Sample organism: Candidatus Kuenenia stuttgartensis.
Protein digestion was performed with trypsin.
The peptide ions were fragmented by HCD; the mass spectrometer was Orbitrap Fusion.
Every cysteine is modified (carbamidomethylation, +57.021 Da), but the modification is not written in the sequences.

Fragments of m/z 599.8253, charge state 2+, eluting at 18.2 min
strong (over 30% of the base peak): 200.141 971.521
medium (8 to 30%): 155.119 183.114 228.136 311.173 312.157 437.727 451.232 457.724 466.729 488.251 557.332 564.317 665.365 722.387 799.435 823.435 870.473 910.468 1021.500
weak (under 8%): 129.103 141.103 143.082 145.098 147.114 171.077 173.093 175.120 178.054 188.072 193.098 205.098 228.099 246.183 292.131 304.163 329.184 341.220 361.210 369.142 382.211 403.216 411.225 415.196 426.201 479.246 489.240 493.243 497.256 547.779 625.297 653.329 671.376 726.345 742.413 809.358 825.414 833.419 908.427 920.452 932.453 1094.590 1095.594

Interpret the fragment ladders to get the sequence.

Converting the precursor at m/z 599.8253 (2+) to neutral mass gives 1197.636 Da.

y series read C-terminus first; origin at water plus a proton (19.018):
y1 147.114: +128.096 = K
y2 246.183: +99.069 = V
y3 361.210: +115.027 = D
y5 557.332: +196.122 = a gap, perhaps P + V
y6 671.376: +114.044 = N
y7 742.413: +71.037 = A
y8 799.435: +57.022 = G
y9 870.473: +71.038 = A
y10 971.521: +101.048 = T
Final y -> MH+: 227.12 = a gap, perhaps A + R, or L/I + N, or Q + V

From the N-terminus, the b series, with one proton (1.007) as its origin:
b2 228.136: +227.129 = a gap, perhaps A + R, or L/I + N, or Q + V
b3 329.184: +101.048 = T

What the steps support is [227.129 Da]TAGAN[196.122 Da]DVK; they leave the rest open.

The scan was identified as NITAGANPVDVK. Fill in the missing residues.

227.129 = NI (calculated 227.127)
196.122 = PV (calculated 196.121)
Its calculated mass is 1197.635 Da, and the precursor gives 1197.636.

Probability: 99%
Peak labels: 129.10 y1-H2O, 145.10 internal TA-CO, 147.11 y1, 173.09 internal TA, 200.14 a2, 228.14 b2, 246.18 y2, 311.17 b3-H2O, 312.16 b3-NH3, 329.18 b3, 361.21 y3, 382.21 b4-H2O, 411.23 internal PVDV, 426.20 internal NPVD, 557.33 y5, 625.30 b7-NH3, 671.38 y6, 742.41 y7, 799.44 y8, 870.47 y9, 971.52 y10